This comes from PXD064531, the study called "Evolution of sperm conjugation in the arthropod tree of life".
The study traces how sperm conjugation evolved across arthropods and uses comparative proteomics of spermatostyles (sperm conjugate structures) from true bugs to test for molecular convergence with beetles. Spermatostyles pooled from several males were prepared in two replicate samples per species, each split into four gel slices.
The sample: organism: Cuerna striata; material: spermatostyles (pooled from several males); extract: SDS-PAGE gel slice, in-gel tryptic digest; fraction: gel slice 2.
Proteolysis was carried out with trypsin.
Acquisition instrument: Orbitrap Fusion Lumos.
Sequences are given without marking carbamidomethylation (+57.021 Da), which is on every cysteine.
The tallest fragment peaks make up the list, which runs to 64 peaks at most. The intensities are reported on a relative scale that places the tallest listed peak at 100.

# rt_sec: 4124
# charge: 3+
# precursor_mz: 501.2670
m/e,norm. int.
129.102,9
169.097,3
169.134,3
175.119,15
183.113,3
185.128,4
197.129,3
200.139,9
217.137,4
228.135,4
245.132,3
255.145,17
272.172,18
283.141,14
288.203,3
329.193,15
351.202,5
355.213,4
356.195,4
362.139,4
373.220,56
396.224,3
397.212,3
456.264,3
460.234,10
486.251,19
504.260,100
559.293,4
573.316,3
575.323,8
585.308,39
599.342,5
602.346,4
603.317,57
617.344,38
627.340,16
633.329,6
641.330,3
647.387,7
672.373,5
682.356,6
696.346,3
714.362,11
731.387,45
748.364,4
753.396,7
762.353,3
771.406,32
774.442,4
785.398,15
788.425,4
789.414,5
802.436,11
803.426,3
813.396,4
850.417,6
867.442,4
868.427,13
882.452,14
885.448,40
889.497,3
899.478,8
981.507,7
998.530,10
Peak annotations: y1 +R (175.119); y2 +P (272.172); y4 +MT (504.260); y5 +L (617.344); y6 +N (731.387); y8 +PA (899.478); b5 (603.317); b7 +PA (771.406); b8 +N (885.448); b9 +L (998.530); y2-NH3 (255.145); y4-H2O (486.251); y6-NH3 (714.362); y7-NH3 (785.398); y8-NH3 (882.452); b3-H2O (355.213); b5-H2O (585.308); b6-H2O (682.356); b7-H2O (753.396); b8-H2O (867.442); b8-NH3 (868.427); b9-NH3 (981.507); a5 (575.323); PA internal (169.097); NL-CO internal (200.139); LM-CO internal (217.137); NL internal (228.135); LM internal (245.132); PAN internal (283.141); MET internal (362.139); PANL internal (396.224)
Proposed sequence: KLMETPANLMTPR
How sure: 99%
Mods: none | Chemical formula: C64H112N18O19S2 | Error: -0.1 ppm | Matched intensity: 72%